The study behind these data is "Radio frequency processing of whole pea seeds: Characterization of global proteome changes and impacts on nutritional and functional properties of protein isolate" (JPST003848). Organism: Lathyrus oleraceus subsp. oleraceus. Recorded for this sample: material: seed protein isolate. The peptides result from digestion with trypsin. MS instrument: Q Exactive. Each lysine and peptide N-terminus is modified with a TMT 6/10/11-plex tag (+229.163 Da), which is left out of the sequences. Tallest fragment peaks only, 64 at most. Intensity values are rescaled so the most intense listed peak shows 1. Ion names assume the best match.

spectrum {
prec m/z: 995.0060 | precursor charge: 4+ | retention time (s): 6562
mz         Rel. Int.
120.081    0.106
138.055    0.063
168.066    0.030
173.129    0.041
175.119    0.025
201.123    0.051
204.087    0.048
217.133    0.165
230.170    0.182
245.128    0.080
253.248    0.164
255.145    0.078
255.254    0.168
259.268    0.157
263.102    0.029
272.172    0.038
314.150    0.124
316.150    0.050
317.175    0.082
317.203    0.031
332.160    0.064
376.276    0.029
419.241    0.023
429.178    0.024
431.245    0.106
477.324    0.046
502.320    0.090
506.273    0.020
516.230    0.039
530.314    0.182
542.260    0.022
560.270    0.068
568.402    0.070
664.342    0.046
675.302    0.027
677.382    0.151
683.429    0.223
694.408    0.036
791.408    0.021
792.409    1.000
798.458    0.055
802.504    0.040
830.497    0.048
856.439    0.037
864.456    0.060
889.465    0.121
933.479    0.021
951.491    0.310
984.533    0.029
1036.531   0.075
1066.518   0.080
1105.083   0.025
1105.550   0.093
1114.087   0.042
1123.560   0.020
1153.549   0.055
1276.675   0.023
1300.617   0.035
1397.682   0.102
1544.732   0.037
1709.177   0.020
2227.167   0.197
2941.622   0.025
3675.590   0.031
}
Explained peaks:
imm(F)	120.081
int SL-CO	173.129
y1	175.119
int SL	201.123
tag ion	230.170
y4-NH3++	245.128
y2-NH3	255.145
int FD	263.102
y2	272.172
int PFS-H2O	314.150
int SLD	316.150
b1	317.203
int PFS	332.160
y3	419.241
b2	431.245
a3	502.320
y4	506.273
b3	530.314
int PFSLD	560.270
int PLK	568.402
y6	664.342
b4	677.382
int DPLK	683.429
b5	792.409
int PLKDF	830.497
y8	864.456
b6	889.465
y9-H2O	933.479
y9	951.491
b7	1036.531
y18-NH3++	1105.083
b8-H2O	1105.550
b8	1123.560
Call: SNVFDPFSLDVWDPLKDFPFSNSSLSASFPR
Est. probability: 99%
Not ruled out: -
PTMs: only the fixed ones
Calculated mass: 3976.0089 Da
Matched intensity: 65%
Measured neutral mass: 3975.995 Da
Order not shown by the fragments: L9-N22, S24-L25, S26-A27